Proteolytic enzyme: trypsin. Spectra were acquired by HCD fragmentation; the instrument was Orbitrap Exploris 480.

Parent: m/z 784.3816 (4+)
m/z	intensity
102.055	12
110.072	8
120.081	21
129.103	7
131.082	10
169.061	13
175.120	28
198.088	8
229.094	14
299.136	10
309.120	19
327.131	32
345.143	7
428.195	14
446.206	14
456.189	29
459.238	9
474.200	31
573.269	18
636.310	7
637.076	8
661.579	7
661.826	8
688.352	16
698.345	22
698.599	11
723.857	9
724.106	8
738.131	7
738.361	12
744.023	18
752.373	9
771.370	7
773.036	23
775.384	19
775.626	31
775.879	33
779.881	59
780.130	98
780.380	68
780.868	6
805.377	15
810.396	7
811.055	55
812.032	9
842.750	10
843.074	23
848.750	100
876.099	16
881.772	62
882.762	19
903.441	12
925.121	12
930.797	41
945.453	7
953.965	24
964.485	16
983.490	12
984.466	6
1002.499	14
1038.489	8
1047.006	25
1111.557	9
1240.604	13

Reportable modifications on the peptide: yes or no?
Modifications to report: none.

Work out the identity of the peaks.
a(1) (102.06); imm. H (110.07); imm. F (120.08); b(2)-H2O (169.06); y(1) (175.12); b(4)-H2O (327.13); b(4) (345.14); y(11) 3+ (459.24); b(5)-H2O (474.20); b(6)-H2O (573.27); y(16) 3+ (636.31); y(11) 2+ (688.35); y(17) 3+ (698.35); y(18) 3+ (744.02); y(19) 3+ (773.04); precursor-H2O 4+ (779.88); precursor-NH3 4+ (780.13); precursor-NH3 4+ 13C (780.38); y(13) 2+ (810.40); y(20) 3+ (811.06); y(21) 3+ (848.75); y(22) 3+ (881.77); y(15) 2+ (903.44); y(23) 3+ (930.80); y(16)-NH3 2+ (945.45); y(16) 2+ (953.97); y(24) 3+ (964.49); y(25) 3+ (983.49); y(26) 3+ (1002.50); y(17)-NH3 2+ (1038.49); y(17) 2+ (1047.01)

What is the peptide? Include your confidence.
{"EGGTFVLNSHWTSVEDMERELPASMRR": "almost certain, 99%"}